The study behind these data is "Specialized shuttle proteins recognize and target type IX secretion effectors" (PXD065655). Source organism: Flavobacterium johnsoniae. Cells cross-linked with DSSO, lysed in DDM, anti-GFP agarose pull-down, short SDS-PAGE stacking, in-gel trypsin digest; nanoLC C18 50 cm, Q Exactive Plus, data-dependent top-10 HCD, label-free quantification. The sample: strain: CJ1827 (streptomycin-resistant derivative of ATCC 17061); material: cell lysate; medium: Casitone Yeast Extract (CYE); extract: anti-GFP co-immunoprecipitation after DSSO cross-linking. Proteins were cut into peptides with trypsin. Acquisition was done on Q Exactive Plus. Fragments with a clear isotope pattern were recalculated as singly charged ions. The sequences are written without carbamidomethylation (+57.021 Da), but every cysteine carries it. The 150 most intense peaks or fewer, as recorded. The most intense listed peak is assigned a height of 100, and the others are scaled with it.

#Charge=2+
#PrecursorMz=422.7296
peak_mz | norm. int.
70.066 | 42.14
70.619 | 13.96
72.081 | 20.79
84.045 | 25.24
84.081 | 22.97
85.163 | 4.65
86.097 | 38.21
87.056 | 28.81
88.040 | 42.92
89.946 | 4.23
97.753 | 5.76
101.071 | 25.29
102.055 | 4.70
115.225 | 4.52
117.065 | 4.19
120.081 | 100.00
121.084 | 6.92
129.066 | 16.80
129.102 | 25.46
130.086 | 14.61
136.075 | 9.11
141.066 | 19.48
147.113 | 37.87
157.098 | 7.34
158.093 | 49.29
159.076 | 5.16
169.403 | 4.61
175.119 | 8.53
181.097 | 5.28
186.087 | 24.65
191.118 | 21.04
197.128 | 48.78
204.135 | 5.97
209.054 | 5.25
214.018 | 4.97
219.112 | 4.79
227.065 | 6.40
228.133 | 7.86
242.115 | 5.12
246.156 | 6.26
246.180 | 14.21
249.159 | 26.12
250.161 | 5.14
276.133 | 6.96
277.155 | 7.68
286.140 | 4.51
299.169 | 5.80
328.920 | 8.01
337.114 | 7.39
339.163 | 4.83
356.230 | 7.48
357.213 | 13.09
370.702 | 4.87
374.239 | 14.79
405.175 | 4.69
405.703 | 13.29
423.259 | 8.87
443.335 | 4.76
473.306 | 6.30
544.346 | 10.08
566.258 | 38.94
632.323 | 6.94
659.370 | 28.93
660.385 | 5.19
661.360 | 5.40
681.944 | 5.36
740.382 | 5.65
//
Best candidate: NADAVQVK - almost certain, 99%
Modified residues: none | Formula: C35H61N11O13 | Share of listed intensity explained: 42% | Source protein: ATP-binding protein (Fjoh_4097, A5FCF9) | Neutral mass: 843.445 Da | Order not shown by the fragments: N1-A2
Annotation: 147.113 -> y1; 246.180 -> y2; 374.239 -> y3; 473.306 -> y4; 544.346 -> y5; 659.370 -> y6; 186.087 -> b2; 129.102 -> y1-H2O; 130.086 -> y1-NH3; 356.230 -> y3-H2O; 357.213 -> y3-NH3; 87.056 -> a1; 158.093 -> a2; 286.140 -> int(DAV); 299.169 -> int(AVQ); 72.081 -> V immonium; 84.045 -> Q-NH3 immonium; 84.081 -> K-NH3 immonium; 88.040 -> D immonium; 101.071 -> Q immonium